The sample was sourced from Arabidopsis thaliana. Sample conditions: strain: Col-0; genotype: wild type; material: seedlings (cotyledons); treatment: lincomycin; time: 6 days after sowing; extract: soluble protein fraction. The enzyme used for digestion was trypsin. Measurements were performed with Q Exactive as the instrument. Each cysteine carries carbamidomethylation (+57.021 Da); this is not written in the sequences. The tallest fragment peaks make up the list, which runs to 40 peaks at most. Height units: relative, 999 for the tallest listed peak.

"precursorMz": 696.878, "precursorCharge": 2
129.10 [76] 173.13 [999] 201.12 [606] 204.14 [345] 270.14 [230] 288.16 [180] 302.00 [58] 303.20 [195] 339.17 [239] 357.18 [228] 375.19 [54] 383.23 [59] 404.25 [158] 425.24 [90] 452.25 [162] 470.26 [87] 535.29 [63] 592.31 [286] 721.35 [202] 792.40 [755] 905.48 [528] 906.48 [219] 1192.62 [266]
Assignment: SLSSLLAEGMTVGK
Probability correct: 99%
PTMs: none
Monoisotopic mass: 1391.7330 Da
Share of listed intensity explained: 86%
Measured neutral mass: 1391.741 Da
Interpreted peaks:
129.10 [76](y1-H2O) 173.13 [999](a2) 201.12 [606](b2) 204.14 [345](y2) 270.14 [230](b3-H2O) 288.16 [180](b3) 302.00 [58](none) 303.20 [195](y3) 339.17 [239](none) 357.18 [228](b4-H2O) 375.19 [54](b4) 383.23 [59](none) 404.25 [158](y4) 425.24 [90](none) 452.25 [162](none) 470.26 [87](b5-H2O) 535.29 [63](y5) 592.31 [286](y6) 721.35 [202](y7) 792.40 [755](y8) 905.48 [528](y9) 906.48 [219](none) 1192.62 [266](y12)